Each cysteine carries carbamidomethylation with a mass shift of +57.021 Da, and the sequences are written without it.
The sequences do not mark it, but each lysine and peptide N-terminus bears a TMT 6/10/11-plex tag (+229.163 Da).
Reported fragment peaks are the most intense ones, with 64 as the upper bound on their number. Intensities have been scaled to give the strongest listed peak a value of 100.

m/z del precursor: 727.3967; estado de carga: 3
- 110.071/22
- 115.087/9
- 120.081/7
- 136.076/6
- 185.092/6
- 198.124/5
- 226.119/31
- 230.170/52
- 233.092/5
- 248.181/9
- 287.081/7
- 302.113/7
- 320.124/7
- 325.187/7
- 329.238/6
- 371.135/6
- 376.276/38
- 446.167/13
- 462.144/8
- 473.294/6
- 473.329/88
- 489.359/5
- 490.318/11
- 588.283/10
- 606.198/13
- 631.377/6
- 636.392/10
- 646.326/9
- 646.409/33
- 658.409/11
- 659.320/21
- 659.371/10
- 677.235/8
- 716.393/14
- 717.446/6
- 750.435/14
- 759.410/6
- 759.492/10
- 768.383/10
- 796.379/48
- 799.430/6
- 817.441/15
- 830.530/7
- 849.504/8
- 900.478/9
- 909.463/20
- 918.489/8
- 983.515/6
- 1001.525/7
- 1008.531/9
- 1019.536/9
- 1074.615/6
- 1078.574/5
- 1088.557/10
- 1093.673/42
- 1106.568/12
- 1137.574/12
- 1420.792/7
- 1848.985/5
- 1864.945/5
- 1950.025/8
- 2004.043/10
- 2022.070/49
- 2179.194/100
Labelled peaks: 376.276 y1, 473.329 y2, 636.392 y3, 750.435 y4, 849.504 y5, 1074.615 y7, 329.238 b1, 473.294 b3, 659.371 b4, 716.393 b5, 817.441 b6, 918.489 b7, 1019.536 b8, 1106.568 b9, 799.430 b6-H2O, 900.478 b7-H2O, 1001.525 b8-H2O, 1088.557 b9-H2O, 631.377 a4, 1078.574 a9, 325.187 internal-PQV, 136.076 immonium Y, 230.170 intact tag
Putative peptide: VSGWGTTTSPQVNYPK
Probability: 99%
Also possible: none
Modified residues: only the fixed ones
Formula: C93[13C]8H156N22[15N]2O29
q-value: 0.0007
Taxon: Homo sapiens
Neutral mass: 2179.168 Da
Order taken from the database: S2-G3, P10-Q11

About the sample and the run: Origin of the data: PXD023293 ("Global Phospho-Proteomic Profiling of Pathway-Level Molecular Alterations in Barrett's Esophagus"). The material is from Homo sapiens. Sample details: material: esophageal biopsy; multiplexed: Barrett's esophagus, paired adjacent normal and non-Barrett's control biopsies. The proteins underwent trypsin digestion. Acquisition instrument: Q Exactive HF-X. Processing: isotope clusters collapsed and converted to charge 1; other peaks left as measured.